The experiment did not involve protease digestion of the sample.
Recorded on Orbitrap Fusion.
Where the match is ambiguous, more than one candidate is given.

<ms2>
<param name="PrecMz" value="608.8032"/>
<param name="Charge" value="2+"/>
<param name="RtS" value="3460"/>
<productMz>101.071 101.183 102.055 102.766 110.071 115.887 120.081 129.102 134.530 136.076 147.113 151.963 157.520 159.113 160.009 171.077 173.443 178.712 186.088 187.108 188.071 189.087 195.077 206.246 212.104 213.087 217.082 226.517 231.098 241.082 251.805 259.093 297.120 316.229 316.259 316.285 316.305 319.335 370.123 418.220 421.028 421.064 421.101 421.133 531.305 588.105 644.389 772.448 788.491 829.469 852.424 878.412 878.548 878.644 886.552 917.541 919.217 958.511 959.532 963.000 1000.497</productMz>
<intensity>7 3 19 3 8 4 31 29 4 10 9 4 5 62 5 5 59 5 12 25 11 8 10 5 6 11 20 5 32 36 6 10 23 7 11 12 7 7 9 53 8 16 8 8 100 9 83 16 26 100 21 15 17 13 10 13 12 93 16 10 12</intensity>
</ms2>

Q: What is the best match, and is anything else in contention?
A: EEEGQIIRGW (very strong, 99%)

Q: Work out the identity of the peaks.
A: y_7 (829.469), y_4 (531.305), y_8 (958.511), y_5 (644.389), y_3 (418.220), b_2-H2O (241.082), a_2 (231.098), a_1 (102.055), y_6 (772.448), int GQ (186.088), b_2 (259.093), b_3-H2O (370.123), Q immonium (101.071)